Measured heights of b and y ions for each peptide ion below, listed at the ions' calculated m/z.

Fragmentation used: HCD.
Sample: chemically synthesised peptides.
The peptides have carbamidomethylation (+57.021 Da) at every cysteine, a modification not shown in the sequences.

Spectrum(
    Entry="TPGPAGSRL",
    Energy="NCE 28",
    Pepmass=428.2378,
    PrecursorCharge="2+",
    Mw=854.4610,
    MZ=[132.102, 199.108, 256.129, 288.203, 300.677, 329.188, 353.182, 362.690, 375.235, 377.714, 424.219, 432.257, 503.294, 600.346, 657.368, 724.374, 754.421],
    rel=[1, 18, 8, 1, 44, 19, 1, 6, 2, 100, 1, 20, 26, 34, 77, 1, 7],
    assignment=["y1", "b2", "b3", "y2", "y6²⁺", "y7²⁺", "b4", "b8²⁺", "y3", "y8²⁺", "b5", "y4", "y5", "y6", "y7", "b8", "y8"]
)

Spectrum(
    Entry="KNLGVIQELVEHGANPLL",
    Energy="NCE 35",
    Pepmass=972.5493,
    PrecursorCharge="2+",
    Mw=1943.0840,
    MZ=[132.102, 243.145, 245.186, 342.239, 356.229, 413.251, 456.282, 512.319, 584.340, 625.403, 680.883, 709.394, 721.399, 744.912, 753.462, 801.934, 850.442, 850.460, 882.504, 907.002, 949.510, 995.588, 1062.594, 1094.657, 1191.637, 1223.699, 1319.695, 1360.758, 1432.779, 1602.860],
    rel=[4, 37, 28, 100, 49, 16, 14, 68, 3, 33, 17, 32, 57, 19, 14, 76, 43, 43, 17, 10, 16, 18, 14, 18, 10, 21, 9, 17, 11, 3],
    assignment=["y1", "b2", "y2", "y3", "b3", "b4", "y4", "b5", "y6", "b6", "b12²⁺", "b13²⁺", "y7", "b14²⁺", "b7", "b15²⁺", "y8", "b16²⁺", "b8", "b17²⁺", "y9", "b9", "y10", "b10", "y11", "b11", "y12", "b12", "y13", "b15"]
)

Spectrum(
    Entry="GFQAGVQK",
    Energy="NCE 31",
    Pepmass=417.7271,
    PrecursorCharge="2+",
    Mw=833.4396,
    MZ=[147.113, 205.097, 216.134, 275.171, 315.682, 333.156, 374.240, 404.193, 431.261, 502.298, 630.357],
    rel=[23, 38, 1, 36, 2, 15, 9, 15, 53, 100, 63],
    assignment=["y1", "b2", "y4²⁺", "y2", "y6²⁺", "b3", "y3", "b4", "y4", "y5", "y6"]
)

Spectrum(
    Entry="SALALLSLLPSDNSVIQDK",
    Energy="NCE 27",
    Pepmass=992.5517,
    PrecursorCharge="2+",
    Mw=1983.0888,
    MZ=[272.160, 343.198, 456.282, 503.282, 569.366, 656.398, 769.482, 882.566, 1102.537, 1215.622, 1328.706, 1415.738, 1528.822],
    rel=[7, 10, 11, 8, 7, 13, 10, 10, 100, 26, 9, 8, 8],
    assignment=["b3", "b4", "b5", "y4", "b6", "b7", "b8", "b9", "y10", "y11", "y12", "y13", "y14"]
)

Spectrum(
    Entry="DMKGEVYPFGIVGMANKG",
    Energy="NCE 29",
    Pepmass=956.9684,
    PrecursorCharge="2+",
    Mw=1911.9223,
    MZ=[204.134, 318.177, 375.170, 389.214, 432.191, 520.255, 561.234, 577.276, 619.300, 660.302, 676.345, 697.345, 789.429, 823.365, 833.935, 846.450, 899.455, 993.519, 1067.487, 1090.571, 1124.508, 1237.592, 1253.635, 1336.661, 1352.703, 1538.767],
    rel=[17, 16, 6, 17, 11, 7, 35, 53, 4, 43, 31, 5, 7, 43, 28, 18, 23, 6, 6, 100, 4, 8, 38, 5, 8, 6],
    assignment=["y2", "y3", "b3", "y4", "b4", "y5", "b5", "y6", "b11²⁺", "b6", "y7", "b13²⁺", "y8", "b7", "y16²⁺", "y9", "y17²⁺", "y10", "b9", "y11", "b10", "b11", "y12", "b12", "y13", "y15"]
)

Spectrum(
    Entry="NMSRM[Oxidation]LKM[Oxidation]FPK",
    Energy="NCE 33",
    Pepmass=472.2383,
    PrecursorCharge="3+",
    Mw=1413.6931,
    MZ=[147.113, 244.166, 246.091, 375.175, 391.234, 463.746, 512.740, 538.269, 541.796, 585.312, 650.832, 666.364, 749.343, 877.438, 1024.474],
    rel=[47, 84, 15, 3, 16, 7, 6, 29, 4, 100, 41, 8, 10, 7, 2],
    assignment=["y1", "y2", "b2", "b6²⁺", "y3", "y7²⁺", "b8²⁺", "y4", "y8²⁺", "y9²⁺", "y10²⁺", "y5", "b6", "b7", "b8"]
)

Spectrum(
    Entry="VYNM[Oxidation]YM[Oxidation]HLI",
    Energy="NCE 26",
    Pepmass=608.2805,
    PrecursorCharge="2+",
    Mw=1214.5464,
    MZ=[132.102, 245.186, 263.139, 377.182, 382.245, 477.215, 486.191, 524.217, 529.280, 542.733, 558.746, 692.344, 834.316, 839.379, 953.422, 971.375, 1084.459, 1116.485],
    rel=[2, 6, 46, 15, 15, 33, 13, 6, 7, 10, 47, 23, 2, 21, 100, 8, 3, 20],
    assignment=["y1", "y2", "b2", "b3", "y3", "y7²⁺", "b7²⁺", "b4", "y4", "b8²⁺", "y8²⁺", "y5", "b6", "y6", "y7", "b7", "b8", "y8"]
)

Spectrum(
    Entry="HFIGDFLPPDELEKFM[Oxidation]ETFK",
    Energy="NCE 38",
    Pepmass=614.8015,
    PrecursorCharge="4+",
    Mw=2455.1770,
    MZ=[147.113, 285.135, 294.181, 395.229, 398.219, 473.739, 510.578, 524.271, 538.260, 542.929, 570.267, 594.802, 659.323, 671.307, 691.343, 716.837, 717.336, 765.363, 813.890, 818.375, 830.420, 946.470, 1075.513, 1188.597],
    rel=[24, 61, 22, 16, 20, 1, 4, 22, 2, 6, 80, 1, 4, 10, 4, 7, 100, 25, 28, 13, 15, 8, 7, 2],
    assignment=["y1", "b2", "y2", "y3", "b3", "y7²⁺", "y12³⁺", "y4", "y8²⁺", "y13³⁺", "b5", "y9²⁺", "y10²⁺", "y5", "b12²⁺", "y11²⁺", "b6", "y12²⁺", "y13²⁺", "y6", "b7", "y7", "y8", "y9"]
)

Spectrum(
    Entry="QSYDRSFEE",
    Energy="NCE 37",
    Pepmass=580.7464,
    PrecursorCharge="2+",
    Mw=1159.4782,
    MZ=[148.060, 216.098, 325.648, 379.161, 424.171, 442.698, 507.220, 511.203, 650.289, 667.305, 737.321, 782.332, 884.390, 945.395, 1013.432, 1032.427],
    rel=[100, 14, 1, 3, 2, 4, 35, 1, 11, 45, 5, 45, 5, 87, 5, 52],
    assignment=["y1", "b2", "b5²⁺", "b3", "y3", "b7²⁺", "b8²⁺", "y4", "b5", "y5", "b6", "y6", "b7", "y7", "b8", "y8"]
)

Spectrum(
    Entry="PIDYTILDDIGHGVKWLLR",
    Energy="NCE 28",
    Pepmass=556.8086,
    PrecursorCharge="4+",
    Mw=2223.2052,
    MZ=[175.119, 211.144, 288.203, 294.187, 326.171, 393.577, 401.287, 431.919, 436.279, 470.261, 489.234, 504.809, 507.956, 533.319, 545.651, 579.333, 587.366, 589.861, 590.282, 647.375, 672.030, 703.366, 704.888, 715.461, 761.430, 814.530, 816.450, 817.972, 868.496, 871.551, 950.028, 1046.504, 1065.632],
    rel=[4, 7, 3, 1, 12, 2, 4, 3, 1, 6, 7, 7, 12, 21, 2, 1, 4, 21, 27, 27, 1, 17, 100, 3, 65, 1, 1, 5, 4, 6, 1, 2, 2],
    assignment=["y1", "b2", "y2", "y4²⁺", "b3", "y10³⁺", "y3", "y11³⁺", "y7²⁺", "y12³⁺", "b4", "y8²⁺", "y13³⁺", "y9²⁺", "y14³⁺", "y15³⁺", "y4", "y10²⁺", "b5", "y11²⁺", "y17³⁺", "b6", "y12²⁺", "y5", "y13²⁺", "y6", "b7", "y14²⁺", "y15²⁺", "y7", "y16²⁺", "b9", "y9"]
)

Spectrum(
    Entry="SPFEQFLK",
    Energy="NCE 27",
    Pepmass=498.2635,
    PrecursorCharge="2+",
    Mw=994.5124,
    MZ=[147.113, 185.092, 260.197, 332.160, 406.221, 407.265, 454.747, 461.203, 535.324, 589.262, 664.366, 736.330, 811.435, 849.414, 908.488],
    rel=[13, 21, 5, 4, 12, 5, 100, 3, 10, 3, 23, 4, 53, 2, 4],
    assignment=["y1", "b2", "y2", "b3", "y6²⁺", "y3", "y7²⁺", "b4", "y4", "b5", "y5", "b6", "y6", "b7", "y7"]
)

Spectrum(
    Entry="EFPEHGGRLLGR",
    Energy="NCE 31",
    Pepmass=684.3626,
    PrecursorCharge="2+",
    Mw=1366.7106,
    MZ=[175.119, 232.140, 277.118, 345.224, 433.259, 458.309, 512.254, 546.307, 619.841, 728.453, 865.511, 1091.607, 1193.606],
    rel=[53, 5, 6, 3, 72, 6, 89, 88, 100, 6, 3, 3, 8],
    assignment=["y1", "y2", "b2", "y3", "y8²⁺", "y4", "b9²⁺", "y10²⁺", "y11²⁺", "y7", "y8", "y10", "b11"]
)

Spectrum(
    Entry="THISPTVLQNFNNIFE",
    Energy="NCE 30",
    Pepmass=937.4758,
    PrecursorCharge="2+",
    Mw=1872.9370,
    MZ=[148.060, 239.114, 295.129, 352.198, 408.213, 425.245, 439.230, 522.256, 536.283, 546.296, 619.830, 637.330, 676.852, 733.873, 736.399, 790.415, 849.483, 863.949, 897.410, 977.541, 1025.469, 1091.584, 1138.553, 1238.653, 1352.696, 1466.739, 1579.823],
    rel=[13, 89, 100, 74, 5, 6, 57, 2, 3, 14, 20, 14, 11, 44, 65, 30, 39, 2, 2, 33, 2, 22, 1, 15, 10, 19, 12],
    assignment=["y1", "b2", "y2", "b3", "y3", "b8²⁺", "b4", "y4", "b5", "b10²⁺", "b11²⁺", "b6", "b12²⁺", "b13²⁺", "b7", "b14²⁺", "b8", "b15²⁺", "y7", "b9", "y8", "b10", "y9", "b11", "b12", "b13", "b14"]
)